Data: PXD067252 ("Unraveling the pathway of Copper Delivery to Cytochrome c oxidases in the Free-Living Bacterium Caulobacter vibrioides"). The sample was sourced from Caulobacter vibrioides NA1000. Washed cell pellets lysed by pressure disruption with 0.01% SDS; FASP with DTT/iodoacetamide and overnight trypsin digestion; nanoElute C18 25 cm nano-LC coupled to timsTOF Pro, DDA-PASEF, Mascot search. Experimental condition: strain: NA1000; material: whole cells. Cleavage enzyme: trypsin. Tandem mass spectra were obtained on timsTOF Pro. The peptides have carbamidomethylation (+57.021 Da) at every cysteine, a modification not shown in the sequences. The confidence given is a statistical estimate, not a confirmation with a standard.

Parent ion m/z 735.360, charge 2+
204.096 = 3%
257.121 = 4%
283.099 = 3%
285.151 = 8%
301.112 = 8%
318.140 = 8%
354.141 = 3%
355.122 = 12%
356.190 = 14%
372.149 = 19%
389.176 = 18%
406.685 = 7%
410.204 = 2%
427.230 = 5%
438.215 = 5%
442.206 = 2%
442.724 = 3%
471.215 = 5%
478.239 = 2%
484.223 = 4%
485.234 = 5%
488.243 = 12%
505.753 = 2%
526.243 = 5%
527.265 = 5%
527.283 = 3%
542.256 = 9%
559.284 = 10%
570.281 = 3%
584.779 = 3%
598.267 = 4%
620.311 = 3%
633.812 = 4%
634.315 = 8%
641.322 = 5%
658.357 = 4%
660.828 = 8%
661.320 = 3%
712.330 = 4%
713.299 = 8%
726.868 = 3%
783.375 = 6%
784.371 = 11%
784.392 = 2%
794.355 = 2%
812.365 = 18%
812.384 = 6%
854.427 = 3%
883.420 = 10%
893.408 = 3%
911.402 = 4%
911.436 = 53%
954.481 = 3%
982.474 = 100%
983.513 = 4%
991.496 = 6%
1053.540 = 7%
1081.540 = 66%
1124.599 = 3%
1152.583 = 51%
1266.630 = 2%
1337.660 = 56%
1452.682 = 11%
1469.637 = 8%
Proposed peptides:
  AGAFHNDVVAVANAN, 99%
Intensity explained: 77%
Protein: N-succinylarginine dihydrolase 1 (astB1, Q9AAL4)
Protein positions: 236-250
Taxon: Caulobacter vibrioides
Measured neutral mass: 1468.705 Da
Specificity: one end was not made by the enzyme
Residues whose order the peaks leave open: A1-H5
Assignments:
* 204.096 = y2
* 301.112 = y3-NH3
* 318.140 = y3
* 356.190 = internal AVAN
* 372.149 = y4-NH3
* 389.176 = y4
* 406.685 = b8++
* 471.215 = y5-NH3
* 484.223 = b5
* 488.243 = y5
* 542.256 = y6-NH3
* 559.284 = y6
* 570.281 = a6
* 598.267 = b6
* 633.812 = b13++
* 641.322 = y7-NH3
* 658.357 = y7
* 660.828 = b14-NH3++
* 713.299 = b7
* 784.371 = a8
* 794.355 = b8-H2O
* 812.365 = b8
* 854.427 = y9-H2O
* 911.436 = b9
* 954.481 = a10
* 982.474 = b10
* 1053.540 = a11
* 1081.540 = b11
* 1152.583 = b12
* 1266.630 = b13
* 1337.660 = b14